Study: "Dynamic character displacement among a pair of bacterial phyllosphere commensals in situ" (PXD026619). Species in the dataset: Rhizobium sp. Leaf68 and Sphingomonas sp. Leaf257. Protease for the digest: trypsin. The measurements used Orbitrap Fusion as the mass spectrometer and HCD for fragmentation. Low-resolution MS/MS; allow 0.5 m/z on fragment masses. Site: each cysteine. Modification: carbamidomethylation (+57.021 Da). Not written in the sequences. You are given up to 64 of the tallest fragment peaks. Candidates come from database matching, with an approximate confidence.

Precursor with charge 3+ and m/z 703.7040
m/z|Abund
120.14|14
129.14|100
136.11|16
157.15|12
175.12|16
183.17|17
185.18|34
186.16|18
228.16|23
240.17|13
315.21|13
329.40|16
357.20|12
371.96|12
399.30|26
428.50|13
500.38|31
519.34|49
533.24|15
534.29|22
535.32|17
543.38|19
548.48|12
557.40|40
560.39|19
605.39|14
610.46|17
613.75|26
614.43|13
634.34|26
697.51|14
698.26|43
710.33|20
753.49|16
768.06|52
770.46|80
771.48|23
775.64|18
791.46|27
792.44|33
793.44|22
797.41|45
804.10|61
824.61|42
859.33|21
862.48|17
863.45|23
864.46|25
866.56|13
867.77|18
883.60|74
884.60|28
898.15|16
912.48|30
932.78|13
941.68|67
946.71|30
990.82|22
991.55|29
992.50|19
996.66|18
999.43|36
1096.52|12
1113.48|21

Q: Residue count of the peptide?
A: Residue count: 18.

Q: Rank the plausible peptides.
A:
  KVFQGPLILNSDYDSREK, probability 0.99

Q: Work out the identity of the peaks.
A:
imm F	120.14
y1-H2O	129.14
imm Y	136.11
b2	228.16
b6^2+	329.40
b3-H2O	357.20
y6^2+	399.30
y8^2+	500.38
y4	519.34
y9^2+	557.40
b5	560.39
y10^2+	613.75
y5	634.34
b7-NH3	753.49
b7	770.46
b7 isotope	771.48
y13^2+	775.64
y6	797.41
y14^2+	804.10
b8-NH3	866.56
b8	883.60
b8 isotope	884.60
y7	912.48
y16^2+	941.68
b9	996.66
y8	999.43
y9-NH3	1096.52
y9	1113.48

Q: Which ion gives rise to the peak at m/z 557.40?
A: You are looking at y9^2+ at m/z 557.40, which corresponds to the last 9 residues (NSDYDSREK), charge 2+.